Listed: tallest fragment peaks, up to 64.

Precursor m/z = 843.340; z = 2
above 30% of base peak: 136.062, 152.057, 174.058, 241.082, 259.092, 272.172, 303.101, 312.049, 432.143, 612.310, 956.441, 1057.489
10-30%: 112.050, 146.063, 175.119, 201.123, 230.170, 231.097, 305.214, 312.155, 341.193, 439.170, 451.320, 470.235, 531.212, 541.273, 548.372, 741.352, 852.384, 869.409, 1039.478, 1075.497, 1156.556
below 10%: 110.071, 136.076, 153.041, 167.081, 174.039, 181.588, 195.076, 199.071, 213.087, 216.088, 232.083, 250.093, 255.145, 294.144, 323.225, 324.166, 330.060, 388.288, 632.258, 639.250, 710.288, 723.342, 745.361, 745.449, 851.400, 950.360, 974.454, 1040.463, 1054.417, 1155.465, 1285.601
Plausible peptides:
* [Acetyl]-MEEVTSQEAAES[Phospho]PR - confident
Chemical formula: C64H105N18O31PS | Calculated monoisotopic mass: 1684.6651 Da | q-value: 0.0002 | Observed mass: 1684.665 Da
Annotation: a1 (146.063); b1 (174.058); y1 (175.119); internal VT (201.123); internal EE-CO (231.097); internal EE-H2O (241.082); y2-NH3 (255.145); internal EE (259.092); y2 (272.172); b2 (303.101); y3-H3PO4 (341.193); b3 (432.143); y3 (439.170); y4-H3PO4 (470.235); b4 (531.212); y5-H3PO4 (541.273); y6-H3PO4 (612.310); b5 (632.258); y5 (639.250); y6 (710.288); y7-H3PO4 (741.352); y8-H3PO4 (869.409); y8-NH3 (950.360); y9-H3PO4 (956.441); y9 (1054.417); y10-H3PO4 (1057.489); y10 (1155.465); y11-H3PO4 (1156.556); y12-H3PO4 (1285.601)

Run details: Source organism: Mus musculus. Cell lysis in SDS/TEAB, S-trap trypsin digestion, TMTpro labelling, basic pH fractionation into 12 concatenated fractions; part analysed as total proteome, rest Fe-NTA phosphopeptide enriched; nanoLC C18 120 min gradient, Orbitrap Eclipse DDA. Sample details: material: chondrocytes; extract: phosphopeptide enriched (Fe-NTA); fraction: 06. The sample was digested using trypsin.